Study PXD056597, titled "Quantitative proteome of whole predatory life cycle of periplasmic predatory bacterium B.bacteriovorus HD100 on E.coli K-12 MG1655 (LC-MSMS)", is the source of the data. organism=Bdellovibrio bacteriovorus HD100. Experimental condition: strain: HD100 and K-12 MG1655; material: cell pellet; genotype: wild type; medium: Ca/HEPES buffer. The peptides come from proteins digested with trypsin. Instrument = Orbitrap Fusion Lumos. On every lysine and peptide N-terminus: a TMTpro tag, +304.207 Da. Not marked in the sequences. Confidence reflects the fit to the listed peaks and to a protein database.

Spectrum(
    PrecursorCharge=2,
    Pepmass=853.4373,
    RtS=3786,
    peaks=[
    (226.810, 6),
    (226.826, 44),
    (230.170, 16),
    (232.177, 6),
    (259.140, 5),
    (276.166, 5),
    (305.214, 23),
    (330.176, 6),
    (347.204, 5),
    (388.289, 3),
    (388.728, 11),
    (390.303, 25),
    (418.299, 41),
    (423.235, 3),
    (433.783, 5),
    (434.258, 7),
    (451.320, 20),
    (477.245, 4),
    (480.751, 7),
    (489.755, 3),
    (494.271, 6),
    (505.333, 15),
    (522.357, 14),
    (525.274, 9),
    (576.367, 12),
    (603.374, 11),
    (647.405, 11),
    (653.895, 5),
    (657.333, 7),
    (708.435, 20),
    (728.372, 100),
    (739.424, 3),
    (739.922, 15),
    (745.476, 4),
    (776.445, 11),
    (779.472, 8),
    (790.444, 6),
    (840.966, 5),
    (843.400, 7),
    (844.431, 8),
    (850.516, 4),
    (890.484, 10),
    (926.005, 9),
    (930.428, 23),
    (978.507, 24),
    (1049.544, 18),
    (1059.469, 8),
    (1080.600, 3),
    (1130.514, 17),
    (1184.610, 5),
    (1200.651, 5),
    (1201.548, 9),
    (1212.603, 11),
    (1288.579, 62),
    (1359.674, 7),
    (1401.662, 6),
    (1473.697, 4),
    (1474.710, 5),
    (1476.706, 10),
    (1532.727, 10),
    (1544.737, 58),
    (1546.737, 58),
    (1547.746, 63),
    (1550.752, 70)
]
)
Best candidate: ISAAESDAYFATR [99%]
Formula: C69[13C]7H117N17[15N]2O25
Monoisotopic mass: 1704.8644 Da
Precursor error: -2.5 ppm
Measured neutral mass: 1704.860 Da
Residues the ladder does not order: T12-R13
Peaks accounted for:
- y2-17, 259.14
- y2, 276.17
- whole tag, 305.21
- y3-17, 330.18
- y3, 347.20
- a1, 390.30
- b1, 418.30
- y4-17, 477.25
- y4, 494.27
- b2, 505.33
- b3, 576.37
- b4, 647.41
- y5, 657.33
- y6, 728.37
- b5, 776.45
- y7, 843.40
- prec-18^2+, 844.43
- y8, 930.43
- b7, 978.51
- b8, 1049.54
- y9, 1059.47
- y10, 1130.51
- a9, 1184.61
- y11, 1201.55
- b9, 1212.60
- y12, 1288.58
- b10, 1359.67
Further peaks fit a co-eluting peptide: EKPLETGDTEAAWAK, 3+, precursor 853.48. Ions: y1 451.32, y2 522.36, y3 708.44, y4 779.47, y5 850.52, y7 1080.60